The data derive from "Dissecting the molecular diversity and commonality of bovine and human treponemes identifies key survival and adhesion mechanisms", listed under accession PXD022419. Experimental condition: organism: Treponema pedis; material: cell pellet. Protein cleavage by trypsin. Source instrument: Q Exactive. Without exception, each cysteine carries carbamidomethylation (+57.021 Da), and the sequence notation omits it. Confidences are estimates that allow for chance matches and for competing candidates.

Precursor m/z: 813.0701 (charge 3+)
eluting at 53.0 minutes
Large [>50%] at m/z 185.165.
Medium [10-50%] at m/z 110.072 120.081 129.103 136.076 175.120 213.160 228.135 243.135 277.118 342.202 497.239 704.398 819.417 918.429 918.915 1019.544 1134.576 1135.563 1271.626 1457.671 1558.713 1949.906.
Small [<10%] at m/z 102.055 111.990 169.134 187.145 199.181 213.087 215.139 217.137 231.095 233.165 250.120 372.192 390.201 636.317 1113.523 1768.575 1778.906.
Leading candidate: VIEFINYTGEHDTVDSVETIR (prob. 99%)
Modifications: none
Chemical formula: C107H165N27O38
Precursor error: +3.1 ppm
Explained intensity: 79%
Order not fixed by the main ion series: V1-I2, F4-I5, N6-Y7, G9-E10, T13-V14, S16-I20
Matched peaks: 102.055 Imm-E, 110.072 Imm-H, 120.081 Imm-F, 136.076 Imm-Y, 175.120 y1, 185.165 a2, 187.145 int(TI-CO), 213.160 b2, 215.139 int(TI), 228.135 int(IN), 243.135 int(IE), 277.118 int(EF), 342.202 b3, 372.192 int(IEF-H2O), 390.201 int(IEF), 636.317 y11²⁺, 704.398 y6, 819.417 y7, 918.429 y16²⁺, 1019.544 y9, 1134.576 y10, 1271.626 y11, 1457.671 y13, 1558.713 y14